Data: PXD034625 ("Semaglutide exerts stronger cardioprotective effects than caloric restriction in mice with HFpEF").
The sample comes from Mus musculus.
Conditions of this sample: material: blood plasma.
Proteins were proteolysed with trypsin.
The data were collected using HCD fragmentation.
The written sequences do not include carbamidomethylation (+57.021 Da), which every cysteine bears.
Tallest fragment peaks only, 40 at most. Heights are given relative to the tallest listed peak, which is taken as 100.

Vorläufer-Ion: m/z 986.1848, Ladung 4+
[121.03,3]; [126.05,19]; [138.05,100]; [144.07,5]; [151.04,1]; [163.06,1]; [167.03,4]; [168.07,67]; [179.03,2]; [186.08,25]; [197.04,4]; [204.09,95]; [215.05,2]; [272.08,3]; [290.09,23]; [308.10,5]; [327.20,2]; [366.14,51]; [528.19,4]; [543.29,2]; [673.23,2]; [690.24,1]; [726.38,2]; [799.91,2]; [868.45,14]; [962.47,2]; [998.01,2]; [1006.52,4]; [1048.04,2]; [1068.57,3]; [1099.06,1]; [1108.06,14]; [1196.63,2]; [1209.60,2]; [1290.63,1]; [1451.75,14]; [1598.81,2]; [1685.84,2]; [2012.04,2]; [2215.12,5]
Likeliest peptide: VN[Glycan:HexNAc4Hex5NeuGc1]LSFPSAQSLPASDTHLK [probable]
Molecular formula: C162H261N29O83 | Calculated mass: 3940.7094 Da | Precursor error: +0.2 ppm | Protein match: Pregnancy zone protein (Pzp, Q61838) | Residues: 567-585 | Taxon: Mus musculus | Observed mass: 3940.710 Da | Order not fixed by the main ion series: V1-L3, P6-A8, S10-L11, P12-K19
Ion assignments: HexNAc fragment = 138.05 | HexNAc fragment = 144.07 | HexNAc-2H2O = 168.07 | HexNAc-H2O = 186.08 | HexNAc = 204.09 | NeuGc-H2O = 290.09 | NeuGc = 308.10 | b(3) = 327.20 | HexHexNAc = 366.14 | Hex2HexNAc = 528.19 | b(5)-H2O = 543.29 | y(14)²⁺ = 726.38 | y(15)²⁺ = 799.91 | y(8) = 868.45 | Y0²⁺ = 1006.52 | y(10) = 1068.57 | Y1²⁺ = 1108.06 | y(11) = 1196.63 | Y2²⁺ = 1209.60 | Y3²⁺ = 1290.63 | y(14) = 1451.75 | y(15) = 1598.81 | y(16) = 1685.84 | Y0 = 2012.04 | Y1 = 2215.12